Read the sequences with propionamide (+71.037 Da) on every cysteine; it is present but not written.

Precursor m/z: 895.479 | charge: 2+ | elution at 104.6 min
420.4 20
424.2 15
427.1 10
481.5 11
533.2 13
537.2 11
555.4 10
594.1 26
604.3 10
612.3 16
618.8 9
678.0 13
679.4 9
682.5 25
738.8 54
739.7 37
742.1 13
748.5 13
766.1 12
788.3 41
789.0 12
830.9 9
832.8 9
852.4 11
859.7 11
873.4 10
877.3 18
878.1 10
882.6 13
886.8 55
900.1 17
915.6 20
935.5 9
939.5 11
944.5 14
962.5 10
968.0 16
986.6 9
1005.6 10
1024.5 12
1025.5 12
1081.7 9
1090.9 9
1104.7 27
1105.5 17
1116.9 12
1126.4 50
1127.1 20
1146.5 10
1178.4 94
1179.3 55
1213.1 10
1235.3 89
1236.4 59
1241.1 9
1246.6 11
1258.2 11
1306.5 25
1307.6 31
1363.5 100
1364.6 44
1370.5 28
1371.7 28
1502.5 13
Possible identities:
#1 ITVIGAGPGGYEAAIMAAK (0.99)
PTMs: none
Formula: C80H132N20O24S
Monoisotopic mass: 1788.9444 Da
Share of listed intensity explained: 52%
Cleavages seen: 10 of 18
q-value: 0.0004
Observed mass: 1788.943 Da
Stretches of unproven order: I1-T2, P8-G9, G10-A13, M16-K19
Assignments:
m/z 1363.5: y15
m/z 1178.4: y12
m/z 1235.3: y13
m/z 1236.4: y13 isotope
m/z 1179.3: y12 isotope
m/z 738.8: y16 2+
m/z 1364.6: y15 isotope
m/z 788.3: y17 2+
m/z 1370.5: b15
m/z 1371.7: b15 isotope
m/z 594.1: b7-H2O
m/z 1306.5: y14
m/z 612.3: b7
m/z 533.2: y5
m/z 766.1: b9
m/z 1024.5: y10
m/z 537.2: b6-H2O
m/z 604.3: y6
m/z 427.1: b4
m/z 555.4: b6

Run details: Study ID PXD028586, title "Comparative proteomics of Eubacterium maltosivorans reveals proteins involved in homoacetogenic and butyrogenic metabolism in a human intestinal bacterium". The biological material was derived from Eubacterium maltosivorans. Digestion of the proteins employed trypsin. MS2 spectra: CID, acquired on LTQ Orbitrap. Fragment masses are of low resolution, good to about 0.5 m/z.